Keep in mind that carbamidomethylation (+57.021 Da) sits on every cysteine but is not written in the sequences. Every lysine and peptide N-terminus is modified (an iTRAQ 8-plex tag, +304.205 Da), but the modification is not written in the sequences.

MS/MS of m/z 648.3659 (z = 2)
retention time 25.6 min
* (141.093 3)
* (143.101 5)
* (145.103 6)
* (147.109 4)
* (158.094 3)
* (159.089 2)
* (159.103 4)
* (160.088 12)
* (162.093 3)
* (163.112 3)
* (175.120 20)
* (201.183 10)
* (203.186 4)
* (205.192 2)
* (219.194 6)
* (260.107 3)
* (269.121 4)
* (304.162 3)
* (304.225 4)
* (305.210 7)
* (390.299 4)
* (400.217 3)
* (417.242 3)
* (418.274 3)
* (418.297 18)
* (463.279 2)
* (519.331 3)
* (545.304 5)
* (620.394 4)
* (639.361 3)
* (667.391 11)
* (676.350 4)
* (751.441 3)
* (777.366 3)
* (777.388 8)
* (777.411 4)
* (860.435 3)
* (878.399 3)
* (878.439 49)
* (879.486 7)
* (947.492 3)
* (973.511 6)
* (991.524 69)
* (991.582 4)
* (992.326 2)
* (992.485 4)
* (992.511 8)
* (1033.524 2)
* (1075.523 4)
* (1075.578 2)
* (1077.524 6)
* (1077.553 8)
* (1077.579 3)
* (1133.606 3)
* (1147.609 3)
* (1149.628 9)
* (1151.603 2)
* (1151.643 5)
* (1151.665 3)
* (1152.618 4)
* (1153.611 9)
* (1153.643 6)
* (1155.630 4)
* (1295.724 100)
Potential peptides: {"ITTMQLER": 0.99}
Mods: only the fixed ones | Elemental formula: C48[13C]7H98N15[15N]O17S | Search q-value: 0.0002 | Protein's organism: Mus musculus | Precursor neutral mass: 1294.717 Da | Order taken from the database: none
Matched peaks: 158.094 = y1-NH3+, 175.120 = y1+, 304.162 = y2+, 305.210 = intact tag, 390.299 = a1+, 400.217 = y3-NH3+, 417.242 = y3+, 418.297 = b1+, 545.304 = y4+, 620.394 = b3+, 639.361 = precursor-H2O++, 676.350 = y5+, 751.441 = b4+, 777.388 = y6+, 860.435 = y7-H2O+, 878.439 = y7+, 879.486 = b5+, 1295.724 = precursor+

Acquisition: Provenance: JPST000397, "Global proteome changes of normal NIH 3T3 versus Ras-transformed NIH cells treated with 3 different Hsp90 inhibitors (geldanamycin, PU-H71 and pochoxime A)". Organism(s): Mus musculus. Sample conditions: material: cultured fibroblast cells; time: 24 h treatment; medium: DMEM with 10% fetal bovine serum; mixed in run: normal NIH-3T3 and Ras-transformed NIH-3T3 cells treated with vehicle (DMSO), geldanamycin, PU-H71 or pochoxime A. The digestion used trypsin. Which instrument? TripleTOF 5600.